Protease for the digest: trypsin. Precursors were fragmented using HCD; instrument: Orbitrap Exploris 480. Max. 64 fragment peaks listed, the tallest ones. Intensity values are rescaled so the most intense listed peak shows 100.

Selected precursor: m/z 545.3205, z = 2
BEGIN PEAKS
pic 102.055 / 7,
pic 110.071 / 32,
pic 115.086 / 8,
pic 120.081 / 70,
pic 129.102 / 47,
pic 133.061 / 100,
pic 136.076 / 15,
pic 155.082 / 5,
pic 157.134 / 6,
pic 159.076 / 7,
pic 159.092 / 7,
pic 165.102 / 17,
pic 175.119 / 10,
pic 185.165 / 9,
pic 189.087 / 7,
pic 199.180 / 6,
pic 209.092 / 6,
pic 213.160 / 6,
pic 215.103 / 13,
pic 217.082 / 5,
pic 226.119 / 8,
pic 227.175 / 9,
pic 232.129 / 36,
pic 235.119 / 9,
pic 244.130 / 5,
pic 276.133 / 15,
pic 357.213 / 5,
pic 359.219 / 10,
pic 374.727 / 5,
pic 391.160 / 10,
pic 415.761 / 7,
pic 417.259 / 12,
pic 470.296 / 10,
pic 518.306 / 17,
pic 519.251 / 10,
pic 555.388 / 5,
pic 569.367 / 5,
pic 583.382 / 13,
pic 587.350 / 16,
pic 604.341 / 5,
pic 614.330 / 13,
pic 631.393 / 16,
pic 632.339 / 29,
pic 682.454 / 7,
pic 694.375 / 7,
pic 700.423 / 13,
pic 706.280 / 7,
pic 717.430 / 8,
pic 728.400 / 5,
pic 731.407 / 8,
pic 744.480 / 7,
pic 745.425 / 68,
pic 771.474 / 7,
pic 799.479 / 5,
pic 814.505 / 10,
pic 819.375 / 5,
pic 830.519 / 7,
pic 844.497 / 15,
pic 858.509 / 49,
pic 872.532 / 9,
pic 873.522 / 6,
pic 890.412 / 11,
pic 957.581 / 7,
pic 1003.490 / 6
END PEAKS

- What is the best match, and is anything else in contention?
  FQDKILIVN (99%)

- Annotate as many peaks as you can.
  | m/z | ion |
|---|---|
| 133.06 | y_1 |
| 120.08 | imm F |
| 745.43 | b_6 |
| 858.51 | b_7 |
| 232.13 | y_2 |
| 632.34 | b_5 |
| 276.13 | b_2 |
| 614.33 | b_5-H2O |
| 215.10 | y_2-NH3 |
| 519.25 | b_4 |
| 391.16 | b_3 |
| 470.30 | int. DKIL |
| 814.51 | y_7 |
| 227.18 | int. IL |
| 185.17 | int. IV-CO |
| 717.43 | a_6 |
| 682.45 | y_6-NH3 |
| 957.58 | b_8 |
| 199.18 | int. IL-CO |
| 213.16 | int. IV |
| 604.34 | a_5 |
| 244.13 | int. DK |
| 728.40 | b_6-NH3 |
| 357.21 | int. DKI |

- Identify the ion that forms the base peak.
  m/z 133.061 is labelled y_1, which refers to the last residue (N), charge 1+.

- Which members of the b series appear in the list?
  b2, b3, b4, b5, b6, b7 and b8.

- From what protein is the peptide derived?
  Large ribosomal subunit protein uL15 (rplO, B2UQM8), residues 72 to 80.

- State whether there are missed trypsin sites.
  1 (after K4).